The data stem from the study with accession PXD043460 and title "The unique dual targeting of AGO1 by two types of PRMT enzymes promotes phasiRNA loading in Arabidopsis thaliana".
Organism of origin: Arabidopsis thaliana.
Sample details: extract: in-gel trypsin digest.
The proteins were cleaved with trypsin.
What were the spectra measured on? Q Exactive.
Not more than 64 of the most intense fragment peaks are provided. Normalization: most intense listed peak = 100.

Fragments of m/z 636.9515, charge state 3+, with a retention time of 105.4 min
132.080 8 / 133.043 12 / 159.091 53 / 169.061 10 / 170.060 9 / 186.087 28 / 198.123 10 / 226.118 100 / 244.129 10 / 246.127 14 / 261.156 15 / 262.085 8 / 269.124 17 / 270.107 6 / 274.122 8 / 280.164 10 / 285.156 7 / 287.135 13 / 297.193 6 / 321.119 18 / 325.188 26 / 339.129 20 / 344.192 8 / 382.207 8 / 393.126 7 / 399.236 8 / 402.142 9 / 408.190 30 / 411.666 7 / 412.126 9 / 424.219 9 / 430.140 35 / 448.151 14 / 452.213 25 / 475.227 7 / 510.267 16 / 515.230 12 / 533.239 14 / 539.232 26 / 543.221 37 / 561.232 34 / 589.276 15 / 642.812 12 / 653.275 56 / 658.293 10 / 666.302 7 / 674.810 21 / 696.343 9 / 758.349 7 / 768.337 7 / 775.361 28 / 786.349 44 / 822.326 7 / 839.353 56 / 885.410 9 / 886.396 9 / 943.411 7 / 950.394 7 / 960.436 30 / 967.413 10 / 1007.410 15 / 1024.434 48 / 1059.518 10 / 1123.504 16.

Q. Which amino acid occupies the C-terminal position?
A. K, lysine.

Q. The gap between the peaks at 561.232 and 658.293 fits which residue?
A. The gap comes to 97.061. The residue that fits is proline (P), residue mass 97.053.

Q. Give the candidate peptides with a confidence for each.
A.
1. EGTC[Carbamidomethyl]LPQVGQWNMM[Oxidation]NK	98%

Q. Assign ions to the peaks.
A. 133.043 = Imm-C(cam), 159.091 = Imm-W, 169.061 = b2-H2O, 186.087 = int GQ, 198.123 = int PQ-CO, 226.118 = int PQ, 244.129 = y2-NH3, 246.127 = int C[Carbamidomethyl]L-CO, 261.156 = y2, 262.085 = int TC[Carbamidomethyl], 270.107 = b3-H2O, 274.122 = int C[Carbamidomethyl]L, 285.156 = int QVG, 325.188 = int PQV, 344.192 = y3-CH4SO, 382.207 = int PQVG, 393.126 = int NMM[Oxidation], 408.190 = y3, 411.666 = y6-NH3 2+, 430.140 = b4-H2O, 448.151 = b4, 510.267 = int PQVGQ, 533.239 = a5, 539.232 = y4, 543.221 = b5-H2O, 561.232 = b5, 589.276 = y5-CH4SO, 642.812 = y11-CH4SO 2+, 653.275 = y5, 658.293 = b6, 666.302 = y11-NH3 2+, 674.810 = y11 2+, 696.343 = int PQVGQW, 758.349 = a7, 768.337 = b7-H2O, 775.361 = y6-CH4SO, 786.349 = b7, 822.326 = y6-NH3, 839.353 = y6, 885.410 = b8, 950.394 = y7-NH3, 960.436 = y8-CH4SO, 967.413 = y7, 1007.410 = y8-NH3, 1024.434 = y8, 1123.504 = y9